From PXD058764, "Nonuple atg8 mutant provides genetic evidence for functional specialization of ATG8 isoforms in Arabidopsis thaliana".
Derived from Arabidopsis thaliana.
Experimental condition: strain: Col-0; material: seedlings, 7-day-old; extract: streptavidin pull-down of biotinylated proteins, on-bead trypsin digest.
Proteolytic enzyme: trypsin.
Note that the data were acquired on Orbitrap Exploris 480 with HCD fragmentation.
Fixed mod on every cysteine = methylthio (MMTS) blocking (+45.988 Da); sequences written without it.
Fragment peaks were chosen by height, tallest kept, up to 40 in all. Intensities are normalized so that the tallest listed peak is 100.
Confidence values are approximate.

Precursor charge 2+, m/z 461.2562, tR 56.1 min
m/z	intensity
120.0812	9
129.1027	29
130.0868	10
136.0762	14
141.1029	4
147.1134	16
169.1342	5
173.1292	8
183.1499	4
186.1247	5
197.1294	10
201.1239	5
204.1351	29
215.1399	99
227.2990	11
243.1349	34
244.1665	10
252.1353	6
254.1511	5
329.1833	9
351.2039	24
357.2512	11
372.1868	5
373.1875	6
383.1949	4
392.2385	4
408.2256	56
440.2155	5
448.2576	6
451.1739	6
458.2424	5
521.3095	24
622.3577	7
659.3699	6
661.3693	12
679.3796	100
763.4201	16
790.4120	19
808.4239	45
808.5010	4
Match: LEGTIGFGK [firm, 99%]
Modified residues: none; Chemical formula: C42H68N10O13; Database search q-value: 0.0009; Observed mass: 920.498 Da; Residues the ladder does not order: none
Interpreted peaks:
120.0812	9	imm. F
129.1027	29	y1-18
130.0868	10	y1-17
136.0762	14	?
141.1029	4	?
147.1134	16	y1
169.1342	5	?
173.1292	8	?
183.1499	4	?
186.1247	5	y2-18
197.1294	10	?
201.1239	5	?
204.1351	29	y2
215.1399	99	a2
227.2990	11	?
243.1349	34	b2
244.1665	10	?
252.1353	6	?
254.1511	5	?
329.1833	9	int(GTIG)
351.2039	24	y3
357.2512	11	?
372.1868	5	?
373.1875	6	?
383.1949	4	b4-18
392.2385	4	?
408.2256	56	y4
440.2155	5	?
448.2576	6	?
451.1739	6	?
458.2424	5	?
521.3095	24	y5
622.3577	7	y6
659.3699	6	?
661.3693	12	y7-18
679.3796	100	y7
763.4201	16	?
790.4120	19	y8-18
808.4239	45	y8
808.5010	4	?